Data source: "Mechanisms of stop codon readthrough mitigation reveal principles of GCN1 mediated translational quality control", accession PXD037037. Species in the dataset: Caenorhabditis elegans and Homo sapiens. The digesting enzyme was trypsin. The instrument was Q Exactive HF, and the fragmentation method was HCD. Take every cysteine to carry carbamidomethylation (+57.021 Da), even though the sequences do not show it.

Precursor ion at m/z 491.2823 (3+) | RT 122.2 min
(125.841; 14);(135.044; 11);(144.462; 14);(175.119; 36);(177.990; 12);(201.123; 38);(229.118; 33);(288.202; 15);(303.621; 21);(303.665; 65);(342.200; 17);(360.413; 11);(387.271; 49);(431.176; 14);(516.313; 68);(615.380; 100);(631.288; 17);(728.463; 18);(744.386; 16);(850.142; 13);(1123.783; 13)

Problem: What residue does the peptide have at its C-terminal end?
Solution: It is arginine (R).

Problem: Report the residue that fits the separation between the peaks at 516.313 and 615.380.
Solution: Peak-to-peak difference 99.067; matches valine (V), residue mass 99.068.

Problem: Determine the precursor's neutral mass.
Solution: The m/z less the proton mass (1.00728), all multiplied by 3, is 1470.825 Da.

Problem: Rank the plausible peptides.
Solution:
1. LSTDVDLIVEVLR - confident

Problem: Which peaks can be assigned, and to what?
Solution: 175.119 is y1; 201.123 is b2; 229.118 is internal-DL; 288.202 is y2; 342.200 is internal-DLI; 387.271 is y3; 431.176 is internal-TDVD; 516.313 is y4; 615.380 is y5; 631.288 is b6; 728.463 is y6; 744.386 is b7

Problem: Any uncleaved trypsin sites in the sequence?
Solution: No.